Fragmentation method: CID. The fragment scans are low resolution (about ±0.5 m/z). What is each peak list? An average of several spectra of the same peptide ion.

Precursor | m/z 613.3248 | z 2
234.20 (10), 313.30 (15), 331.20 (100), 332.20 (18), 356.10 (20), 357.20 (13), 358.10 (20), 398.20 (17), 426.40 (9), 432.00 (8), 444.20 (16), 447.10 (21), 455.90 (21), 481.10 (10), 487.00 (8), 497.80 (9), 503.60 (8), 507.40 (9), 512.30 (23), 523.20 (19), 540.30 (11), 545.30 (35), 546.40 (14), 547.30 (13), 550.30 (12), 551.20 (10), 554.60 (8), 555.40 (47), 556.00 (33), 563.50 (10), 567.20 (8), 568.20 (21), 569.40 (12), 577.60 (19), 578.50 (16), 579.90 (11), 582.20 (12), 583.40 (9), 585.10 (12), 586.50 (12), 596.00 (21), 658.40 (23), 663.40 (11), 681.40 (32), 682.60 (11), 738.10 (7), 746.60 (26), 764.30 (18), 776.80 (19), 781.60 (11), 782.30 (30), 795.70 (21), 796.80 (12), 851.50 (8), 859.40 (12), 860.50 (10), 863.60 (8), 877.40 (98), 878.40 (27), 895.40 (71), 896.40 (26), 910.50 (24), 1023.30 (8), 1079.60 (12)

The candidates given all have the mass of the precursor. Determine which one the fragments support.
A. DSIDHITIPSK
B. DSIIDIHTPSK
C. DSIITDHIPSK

A fits best.

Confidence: secure, 99%
Explained peaks:
234.20 → y2+
331.20 → y3+
444.20 → y4+
545.30 → y5+
658.40 → y6+
398.20 → y7++
910.50 → y8+
455.90 → y8++
512.30 → y9++
556.00 → y10++
568.20 → b5+
681.40 → b6+
782.30 → b7+
895.40 → b8+
1079.60 → b10+
550.30 → b5-H2O+
764.30 → b7-H2O+
877.40 → b8-H2O+
546.40 → y5+ iso1
682.60 → b6+ iso1
878.40 → b8-H2O+ iso1
896.40 → b8+ iso1